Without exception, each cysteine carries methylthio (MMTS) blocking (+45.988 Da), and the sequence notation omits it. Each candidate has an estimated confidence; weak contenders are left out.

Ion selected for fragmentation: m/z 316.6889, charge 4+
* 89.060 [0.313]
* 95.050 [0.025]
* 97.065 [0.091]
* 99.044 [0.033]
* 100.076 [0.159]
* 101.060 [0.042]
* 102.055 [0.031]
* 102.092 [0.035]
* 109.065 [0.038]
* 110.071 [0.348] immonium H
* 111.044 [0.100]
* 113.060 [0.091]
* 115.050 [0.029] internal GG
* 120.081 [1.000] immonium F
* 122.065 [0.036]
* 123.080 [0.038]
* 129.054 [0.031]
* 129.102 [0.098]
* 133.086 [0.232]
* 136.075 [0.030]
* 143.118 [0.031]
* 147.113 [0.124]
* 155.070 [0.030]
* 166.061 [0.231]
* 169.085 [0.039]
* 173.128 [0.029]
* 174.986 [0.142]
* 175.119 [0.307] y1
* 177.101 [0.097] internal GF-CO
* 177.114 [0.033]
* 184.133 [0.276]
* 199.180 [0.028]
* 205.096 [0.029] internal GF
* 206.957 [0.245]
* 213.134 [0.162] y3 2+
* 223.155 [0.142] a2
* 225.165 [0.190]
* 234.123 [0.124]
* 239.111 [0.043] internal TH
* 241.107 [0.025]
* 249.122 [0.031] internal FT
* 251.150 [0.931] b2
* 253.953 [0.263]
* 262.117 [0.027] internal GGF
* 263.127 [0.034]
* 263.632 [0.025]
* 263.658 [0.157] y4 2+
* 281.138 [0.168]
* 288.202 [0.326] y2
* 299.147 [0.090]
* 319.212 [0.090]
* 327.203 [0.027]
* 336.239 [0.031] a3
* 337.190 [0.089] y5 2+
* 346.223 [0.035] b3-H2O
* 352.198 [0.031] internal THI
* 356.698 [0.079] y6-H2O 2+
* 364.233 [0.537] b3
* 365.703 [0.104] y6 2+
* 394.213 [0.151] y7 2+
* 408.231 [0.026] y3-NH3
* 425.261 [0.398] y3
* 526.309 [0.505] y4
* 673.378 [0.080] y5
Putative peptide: IHILGGFTHIR [99%]
Formula: C59H94N18O13
Theoretical neutral mass: 1262.7248 Da
Precursor error: +1.4 ppm
Backbone bonds with an ion: 9 of 10
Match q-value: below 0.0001
Protein: Pre-rRNA-processing protein PNO1 (PNO1, Q99216)

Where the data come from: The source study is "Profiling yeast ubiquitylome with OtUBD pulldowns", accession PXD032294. The sample was sourced from Saccharomyces cerevisiae. Conditions of this sample: material: whole cell lysate, affinity pulldown eluate; medium: YPD; time: mid-exponential phase. Enzyme: trypsin. The data come from Q Exactive.